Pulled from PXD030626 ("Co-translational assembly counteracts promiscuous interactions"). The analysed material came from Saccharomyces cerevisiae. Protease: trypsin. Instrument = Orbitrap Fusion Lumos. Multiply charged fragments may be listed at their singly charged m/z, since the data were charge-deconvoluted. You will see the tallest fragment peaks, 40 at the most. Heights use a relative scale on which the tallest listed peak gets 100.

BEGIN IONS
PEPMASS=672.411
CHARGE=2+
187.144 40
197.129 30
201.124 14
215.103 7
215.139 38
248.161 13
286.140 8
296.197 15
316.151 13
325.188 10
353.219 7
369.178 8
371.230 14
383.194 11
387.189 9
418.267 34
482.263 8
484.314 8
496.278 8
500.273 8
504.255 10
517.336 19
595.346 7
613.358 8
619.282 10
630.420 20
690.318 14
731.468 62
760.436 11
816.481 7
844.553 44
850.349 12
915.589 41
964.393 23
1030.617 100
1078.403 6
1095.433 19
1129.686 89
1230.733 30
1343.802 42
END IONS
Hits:
* ITVDALTLVGITK (confident, 99%)
Modifications: none; Intensity explained: 76%; Organism: Saccharomyces cerevisiae
Explained peaks:
- 248.16: y2
- 418.27: y4
- 517.34: y5
- 630.42: y6
- 731.47: y7
- 844.55: y8
- 915.59: y9
- 1030.62: y10
- 1129.69: y11
- 1230.73: y12
- 215.14: b2
- 500.27: b5
- 613.36: b6
- 197.13: b2-H2O
- 296.20: b3-H2O
- 482.26: b5-H2O
- 595.35: b6-H2O
- 187.14: a2
- 201.12: TV internal
- 215.10: VD internal
- 286.14: VDA internal
- 316.15: TVD internal
- 371.23: TLVG internal
- 387.19: TVDA internal